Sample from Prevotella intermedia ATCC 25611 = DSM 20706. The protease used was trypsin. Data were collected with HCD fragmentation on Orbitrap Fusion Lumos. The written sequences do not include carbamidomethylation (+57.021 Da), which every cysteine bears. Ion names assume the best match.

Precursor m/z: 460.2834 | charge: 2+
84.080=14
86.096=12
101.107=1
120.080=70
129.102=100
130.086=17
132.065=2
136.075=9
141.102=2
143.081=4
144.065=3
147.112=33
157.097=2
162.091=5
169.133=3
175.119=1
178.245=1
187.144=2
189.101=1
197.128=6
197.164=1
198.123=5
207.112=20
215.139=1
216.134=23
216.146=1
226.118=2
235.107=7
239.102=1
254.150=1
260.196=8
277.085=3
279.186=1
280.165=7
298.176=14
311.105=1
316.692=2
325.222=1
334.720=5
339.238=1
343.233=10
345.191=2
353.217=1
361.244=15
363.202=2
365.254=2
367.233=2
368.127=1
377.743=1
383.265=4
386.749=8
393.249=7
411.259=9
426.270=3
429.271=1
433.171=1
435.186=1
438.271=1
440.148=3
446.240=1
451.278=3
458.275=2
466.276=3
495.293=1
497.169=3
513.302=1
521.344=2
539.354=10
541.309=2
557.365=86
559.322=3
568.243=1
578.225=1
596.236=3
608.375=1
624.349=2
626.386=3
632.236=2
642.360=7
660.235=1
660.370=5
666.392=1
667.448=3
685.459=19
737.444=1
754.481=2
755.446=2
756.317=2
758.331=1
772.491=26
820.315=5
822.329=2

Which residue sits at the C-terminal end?
Lysine [K].

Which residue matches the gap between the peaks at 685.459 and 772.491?
Observed 87.032, residue mass 87.032, matched to serine (S).

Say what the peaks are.
147.112 y1 +K, 260.196 y2 +I, 361.244 y3 +T, 557.365 y5 +PV, 279.186 y5 2+, 685.459 y6 +K, 343.233 y6 2+, 772.491 y7 +S, 386.749 y7 2+, 235.107 b2 +FS, 363.202 b3 +K, 559.322 b5 +PV, 280.165 b5 2+, 660.370 b6 +T, 129.102 y1-H2O, 130.086 y1-NH3, 539.354 y5-H2O, 667.448 y6-H2O, 334.720 y6-NH3 2+, 754.481 y7-H2O, 377.743 y7-H2O 2+, 345.191 b3-H2O, 541.309 b5-H2O, 642.360 b6-H2O, 755.446 b7-H2O, 207.112 a2, 451.278 precursor-H2O 2+, 169.133 internal-PV-CO, 187.144 internal-TI-CO, 197.128 internal-PV, 198.123 internal-SK-H2O, 215.139 internal-TI, 216.134 internal-SK, 298.176 internal-PVT, 325.222 internal-KPV, 411.259 internal-PVTI, 426.270 internal-KPVT, 84.080 imm K-NH3, 86.096 imm L/I, 101.107 imm K, 120.080 imm F

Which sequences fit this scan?
FSKPVTIK
Confidence in the match: secure